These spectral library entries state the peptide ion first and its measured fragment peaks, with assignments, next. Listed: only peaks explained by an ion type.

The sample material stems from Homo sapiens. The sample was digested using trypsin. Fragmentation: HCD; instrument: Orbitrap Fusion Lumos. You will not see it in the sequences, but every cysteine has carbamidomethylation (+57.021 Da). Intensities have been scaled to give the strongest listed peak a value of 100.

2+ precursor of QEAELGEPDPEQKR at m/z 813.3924
175.118 17 y1
201.086 12 EA internal
213.086 4 PD internal
227.102 4 EP internal
230.112 7 a2
240.096 8 b2-H2O
241.080 5 b2-NH3
258.107 11 b2
284.122 3 GEP internal
300.154 3 ELG internal
311.134 5 b3-H2O
312.117 12 b3-NH3
314.169 3 AEL internal
329.144 9 b3
431.271 6 y3
435.226 4 y7(2+)
440.176 13 b4-H2O
441.160 8 b4-NH3
458.186 8 b4
610.282 3 b6-H2O
640.337 6 y5-NH3
657.364 100 y5
739.322 4 b7-H2O
804.381 8 precursor-H2O(2+)
869.443 36 y7
951.402 4 b9-H2O
998.482 5 y8
1055.506 30 y9
1168.589 13 y10
1297.635 4 y11
1368.664 10 y12
Confidence in the match: secure, 99%